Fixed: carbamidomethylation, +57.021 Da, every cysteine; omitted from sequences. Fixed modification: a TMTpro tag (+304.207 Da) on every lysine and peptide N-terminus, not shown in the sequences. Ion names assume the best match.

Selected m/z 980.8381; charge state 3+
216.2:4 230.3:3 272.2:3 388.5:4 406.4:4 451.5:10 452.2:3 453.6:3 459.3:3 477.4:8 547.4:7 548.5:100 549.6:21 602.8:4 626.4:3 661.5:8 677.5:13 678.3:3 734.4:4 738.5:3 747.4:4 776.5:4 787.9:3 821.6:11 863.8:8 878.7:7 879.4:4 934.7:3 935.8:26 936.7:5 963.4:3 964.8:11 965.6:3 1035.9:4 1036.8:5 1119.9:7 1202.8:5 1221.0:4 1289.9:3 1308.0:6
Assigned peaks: 451.5: y1 | 661.5: y3 | 776.5: y4 | 863.8: y5 | 964.8: y6 | 1035.9: y7 | 406.4: b1 | 477.4: b2 | 677.5: b4 | 734.4: b5 | 821.6: b6 | 878.7: b7 | 935.8: b8 | 1119.9: b10 | 459.3: b2-H2O | 1202.8: b11-H2O | 548.5: y2 or b3 | 678.3: b4 13C | 936.7: b8 13C | 965.6: y6 13C
Proposed peptide: TAAEGSGGPSTSQGVDAQATSDIPK
Chance of being right: 0.99
Modifications: only the fixed ones
Chemical formula: C110[13C]14H204N30[15N]4O47
Calculated mass: 2939.4969 Da
Precursor error: -1.5 ppm
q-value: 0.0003
From protein: General transcription and DNA repair factor IIH helicase/translocase subunit XPB (Ercc3, P49135)
Protein's organism: Mus musculus

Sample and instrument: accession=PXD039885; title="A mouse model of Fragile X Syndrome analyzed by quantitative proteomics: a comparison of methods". The sample was sourced from Mus musculus. The study compares seven quantitative proteomics strategies (label-free DDA, BoxCar, DIA, and several TMTpro methods including MS2, SPS-MS3, real-time search and complementary ion quantification) on cerebellum from wild type and Fmr1 knockout mice, a model of Fragile X Syndrome. Four biological replicates per genotype, each pooled from three mice, were prepared. In TMT runs all samples of both genotypes are multiplexed in one run. The sample: material: cerebellum; tmt mix: wild type and Fmr1 knockout. Protein digestion was performed with trypsin. The spectra come from Orbitrap Eclipse, and fragmentation was by HCD. Fragment masses are of low resolution, good to about 0.5 m/z.